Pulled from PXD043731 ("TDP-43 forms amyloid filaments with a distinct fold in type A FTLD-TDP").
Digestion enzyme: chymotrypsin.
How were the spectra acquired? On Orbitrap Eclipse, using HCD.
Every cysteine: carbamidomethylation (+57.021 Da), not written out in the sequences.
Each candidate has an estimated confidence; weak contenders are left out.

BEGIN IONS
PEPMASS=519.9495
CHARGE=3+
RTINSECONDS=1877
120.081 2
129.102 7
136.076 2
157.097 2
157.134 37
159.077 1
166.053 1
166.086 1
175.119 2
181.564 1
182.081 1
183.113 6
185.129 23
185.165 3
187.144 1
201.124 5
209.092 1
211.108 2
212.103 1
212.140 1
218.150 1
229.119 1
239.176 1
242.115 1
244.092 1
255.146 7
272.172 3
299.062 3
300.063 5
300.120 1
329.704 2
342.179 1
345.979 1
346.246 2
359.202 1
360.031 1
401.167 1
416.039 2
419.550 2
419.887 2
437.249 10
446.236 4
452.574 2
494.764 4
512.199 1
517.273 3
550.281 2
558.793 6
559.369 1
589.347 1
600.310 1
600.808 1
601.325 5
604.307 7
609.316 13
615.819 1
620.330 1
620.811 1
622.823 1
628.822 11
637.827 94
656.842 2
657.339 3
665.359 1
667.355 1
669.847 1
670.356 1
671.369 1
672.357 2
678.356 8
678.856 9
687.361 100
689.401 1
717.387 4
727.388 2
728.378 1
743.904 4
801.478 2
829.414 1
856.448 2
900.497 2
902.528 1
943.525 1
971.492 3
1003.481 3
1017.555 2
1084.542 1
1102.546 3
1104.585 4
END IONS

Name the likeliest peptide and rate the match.
ALVGTQDRISASSPR
Assignment confidence: high

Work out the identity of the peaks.
129.102 = internal VG-CO | 157.097 = internal VG | 157.134 = a2+ | 159.077 = internal GT | 175.119 = y1+ | 183.113 = internal IS-H2O | 185.129 = b2+ | 201.124 = internal IS | 244.092 = internal QD | 255.146 = y2-NH3+ | 272.172 = y2+ | 342.179 = y3-NH3+ | 359.202 = y3+ | 437.249 = y8++ | 446.236 = y4+ | 494.764 = y9++ | 517.273 = y5+ | 550.281 = y10-NH3++ | 558.793 = y10++ | 600.310 = y11-H2O++ | 600.808 = y11-NH3++ | 604.307 = y6+ | 609.316 = y11++ | 628.822 = y12-H2O++ | 637.827 = y12++ | 678.356 = y13-H2O++ | 678.856 = y13-H2O++ M+1 | 687.361 = y13++ | 717.387 = y7+ | 743.904 = y14++ | 971.492 = y9-NH3+

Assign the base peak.
Ion y13++ is the peak at m/z 687.361: the last 13 residues (VGTQDRISASSPR), charge 2+.

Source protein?
Arf-GAP with GTPase, ANK repeat and PH domain-containing protein 2 (AGAP2, Q99490), residues 511 to 525.

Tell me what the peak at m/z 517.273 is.
m/z 517.273 = y5+; the last 5 residues (ASSPR), charge 1+.